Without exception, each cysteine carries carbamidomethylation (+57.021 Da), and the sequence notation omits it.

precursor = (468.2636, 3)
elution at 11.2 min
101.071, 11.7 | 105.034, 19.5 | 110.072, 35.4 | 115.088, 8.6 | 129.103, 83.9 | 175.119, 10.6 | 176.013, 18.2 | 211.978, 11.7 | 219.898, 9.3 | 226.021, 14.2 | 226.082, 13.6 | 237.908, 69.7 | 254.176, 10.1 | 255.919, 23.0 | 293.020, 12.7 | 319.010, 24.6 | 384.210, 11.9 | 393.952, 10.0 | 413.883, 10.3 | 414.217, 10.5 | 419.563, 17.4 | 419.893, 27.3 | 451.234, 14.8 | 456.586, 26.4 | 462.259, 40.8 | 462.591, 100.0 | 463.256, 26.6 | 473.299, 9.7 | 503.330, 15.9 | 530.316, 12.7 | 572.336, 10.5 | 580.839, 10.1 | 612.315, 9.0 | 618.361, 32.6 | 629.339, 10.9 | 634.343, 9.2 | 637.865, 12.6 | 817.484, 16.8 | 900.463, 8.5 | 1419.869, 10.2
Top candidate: QNTNKAKDSLRK, 99%
Monoisotopic mass: 1401.7688 Da
Precursor mass error: +0.1 ppm
Explained intensity: 48%
Cleavages seen: 7 of 11
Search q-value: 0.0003
From protein: Ribosome-recycling factor, mitochondrial (MRRF, Q96E11)
Position in protein: 199-210
Taxon: Homo sapiens
Precursor neutral mass: 1401.769 Da
Order not fixed by the main ion series: A6-K7, S9-K12
Ions assigned:
- 101.071: a1
- 129.103: y1-H2O
- 226.082: b2-NH3
- 384.210: b7-H2O 2+
- 462.259: p-H2O 3+
- 462.591: p-NH3 3+
- 473.299: y8 2+
- 503.330: y4
- 530.316: y9 2+
- 572.336: y10-NH3 2+
- 580.839: y10 2+
- 618.361: y5
- 629.339: y11-NH3 2+
- 637.865: y11 2+
- 817.484: y7
- 900.463: b8

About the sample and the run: The study's record names Homo sapiens and Mus musculus. Protease used: trypsin. Instrument: Q Exactive.